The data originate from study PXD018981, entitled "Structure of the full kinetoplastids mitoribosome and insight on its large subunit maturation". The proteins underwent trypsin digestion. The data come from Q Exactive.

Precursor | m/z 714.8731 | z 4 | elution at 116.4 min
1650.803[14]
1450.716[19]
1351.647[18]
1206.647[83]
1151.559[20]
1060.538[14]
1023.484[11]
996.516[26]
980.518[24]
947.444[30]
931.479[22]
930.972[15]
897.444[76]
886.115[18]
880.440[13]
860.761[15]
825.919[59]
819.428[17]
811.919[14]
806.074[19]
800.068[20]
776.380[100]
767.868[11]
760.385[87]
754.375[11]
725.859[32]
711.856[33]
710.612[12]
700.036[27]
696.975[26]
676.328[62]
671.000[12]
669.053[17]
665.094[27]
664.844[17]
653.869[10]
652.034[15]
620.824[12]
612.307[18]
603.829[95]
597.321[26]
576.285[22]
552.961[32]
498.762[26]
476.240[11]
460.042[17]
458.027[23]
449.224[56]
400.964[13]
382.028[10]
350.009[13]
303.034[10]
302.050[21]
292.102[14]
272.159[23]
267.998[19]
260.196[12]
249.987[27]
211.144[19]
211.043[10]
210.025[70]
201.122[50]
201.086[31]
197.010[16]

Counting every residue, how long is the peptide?
25 amino acid residues.

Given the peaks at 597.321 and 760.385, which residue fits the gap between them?
The peaks are 163.064 apart, matching tyrosine (Y) with residue mass 163.063.

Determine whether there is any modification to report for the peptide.
No, there is none to report.

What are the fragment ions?
- AE internal, 201.086
- b2, 201.122
- PL internal, 211.144
- y2, 260.196
- b3, 272.159
- y7^2, 449.224
- y8^2, 498.762
- y5, 597.321
- y10^2, 603.829
- b11^2, 612.307
- y23^4, 664.844
- y23^4 isotope, 665.094
- b12^2, 676.328
- parent-NH3^4, 710.612
- b13^2, 711.856
- y6, 760.385
- b14-NH3^2, 767.868
- b14^2, 776.380
- y21^3, 819.428
- b15^2, 825.919
- y23^3, 886.115
- y7, 897.444
- b17^2, 930.972
- b17^2 isotope, 931.479
- b18^2, 980.518
- y8, 996.516
- y10, 1206.647
- b15, 1650.803

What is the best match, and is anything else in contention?
SIAEKGRYGNFQAEVPLVHYSSYLK [99%]